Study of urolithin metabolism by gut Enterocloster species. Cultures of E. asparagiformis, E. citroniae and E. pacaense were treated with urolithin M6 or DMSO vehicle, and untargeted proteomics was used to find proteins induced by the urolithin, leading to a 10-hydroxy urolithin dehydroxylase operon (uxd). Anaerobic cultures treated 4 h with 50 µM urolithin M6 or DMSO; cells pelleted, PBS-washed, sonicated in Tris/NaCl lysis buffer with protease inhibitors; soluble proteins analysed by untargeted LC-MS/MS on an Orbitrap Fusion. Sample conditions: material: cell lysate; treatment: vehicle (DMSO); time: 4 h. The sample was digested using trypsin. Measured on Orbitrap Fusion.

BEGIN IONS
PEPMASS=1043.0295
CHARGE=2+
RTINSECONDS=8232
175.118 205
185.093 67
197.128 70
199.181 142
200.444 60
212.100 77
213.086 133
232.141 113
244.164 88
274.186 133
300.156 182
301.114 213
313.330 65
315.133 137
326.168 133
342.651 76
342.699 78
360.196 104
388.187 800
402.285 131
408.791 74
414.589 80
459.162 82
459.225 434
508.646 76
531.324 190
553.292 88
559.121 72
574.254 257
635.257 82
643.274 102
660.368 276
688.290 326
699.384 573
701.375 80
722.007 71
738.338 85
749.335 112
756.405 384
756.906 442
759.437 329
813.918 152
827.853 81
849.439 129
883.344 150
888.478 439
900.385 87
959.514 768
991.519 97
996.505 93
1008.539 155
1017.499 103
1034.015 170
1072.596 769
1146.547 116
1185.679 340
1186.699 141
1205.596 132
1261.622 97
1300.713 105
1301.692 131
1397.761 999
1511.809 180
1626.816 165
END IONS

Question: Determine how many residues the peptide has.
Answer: Its length is 18 residues.

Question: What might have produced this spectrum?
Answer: [-17.0265]-QYLADNPDILAEVEEKVR 99%

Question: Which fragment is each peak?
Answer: 175.118 -> y1, 185.093 -> int PD-CO, 213.086 -> int PD, 274.186 -> y2, 300.156 -> int LAD, 301.114 -> int ADN, 326.168 -> int PDI, 360.196 -> a3, 388.187 -> b3, 402.285 -> y3, 459.225 -> b4, 531.324 -> y4, 574.254 -> b5, 660.368 -> y5, 688.290 -> b6, 699.384 -> y12^2, 756.405 -> y13^2, 756.906 -> y13^2 iso1, 759.437 -> y6, 813.918 -> y14^2, 849.439 -> y15^2, 883.344 -> b8-NH3, 888.478 -> y7, 900.385 -> b8, 959.514 -> y8, 1034.015 -> prec-H2O^2, 1072.596 -> y9, 1185.679 -> y10, 1300.713 -> y11, 1397.761 -> y12, 1511.809 -> y13, 1626.816 -> y14

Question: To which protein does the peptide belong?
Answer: Protein RecA (recA, C0CZ21, [Clostridium] asparagiforme), residues 328 to 345.